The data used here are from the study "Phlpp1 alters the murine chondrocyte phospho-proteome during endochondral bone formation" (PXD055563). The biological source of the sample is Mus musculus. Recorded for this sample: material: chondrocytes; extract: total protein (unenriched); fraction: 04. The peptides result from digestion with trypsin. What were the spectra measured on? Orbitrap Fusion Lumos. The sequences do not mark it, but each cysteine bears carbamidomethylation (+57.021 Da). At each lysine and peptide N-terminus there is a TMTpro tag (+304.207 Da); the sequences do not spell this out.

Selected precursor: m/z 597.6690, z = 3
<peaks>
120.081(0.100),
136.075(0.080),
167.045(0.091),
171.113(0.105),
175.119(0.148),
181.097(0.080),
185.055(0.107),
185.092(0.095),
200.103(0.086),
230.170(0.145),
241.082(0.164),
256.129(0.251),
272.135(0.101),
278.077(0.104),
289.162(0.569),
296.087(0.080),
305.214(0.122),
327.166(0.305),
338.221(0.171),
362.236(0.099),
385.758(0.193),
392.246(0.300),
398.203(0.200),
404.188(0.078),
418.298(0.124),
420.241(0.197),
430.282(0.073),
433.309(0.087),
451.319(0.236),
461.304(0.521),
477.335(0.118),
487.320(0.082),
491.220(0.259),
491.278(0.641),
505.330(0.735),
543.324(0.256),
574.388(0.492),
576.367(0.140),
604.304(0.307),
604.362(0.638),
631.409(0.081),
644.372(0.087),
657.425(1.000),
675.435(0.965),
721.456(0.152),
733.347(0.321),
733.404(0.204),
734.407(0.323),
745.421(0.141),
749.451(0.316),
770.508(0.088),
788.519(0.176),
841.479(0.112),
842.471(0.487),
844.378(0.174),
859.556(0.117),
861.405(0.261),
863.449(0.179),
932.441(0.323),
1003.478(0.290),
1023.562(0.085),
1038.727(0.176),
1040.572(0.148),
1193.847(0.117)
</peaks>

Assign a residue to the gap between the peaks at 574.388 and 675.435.
Observed difference: 101.047. Matching residue: threonine (T). Residue mass: 101.048.

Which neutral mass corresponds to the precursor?
Result 1789.985 Da; calc: (m/z − 1.00728) × 3.

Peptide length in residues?
14 residues.

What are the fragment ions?
175.12 (y1) | 289.16 (y2) | 404.19 (y3) | 491.22 (y4) | 604.30 (y5) | 733.35 (y6) | 861.41 (y7) | 932.44 (y8) | 1003.48 (y9) | 362.24 (b1) | 461.30 (b2) | 574.39 (b3) | 675.44 (b4) | 788.52 (b5) | 859.56 (b6) | 272.14 (y2-NH3) | 844.38 (y7-NH3) | 657.43 (b4-H2O) | 770.51 (b5-H2O) | 433.31 (a2) | 200.10 (AQ internal) | 305.21 (cleaved tag)

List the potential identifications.
GVITIAAQELSDNR, almost certain

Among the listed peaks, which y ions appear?
y1, y2, y3, y4, y5, y6, y7, y8 and y9.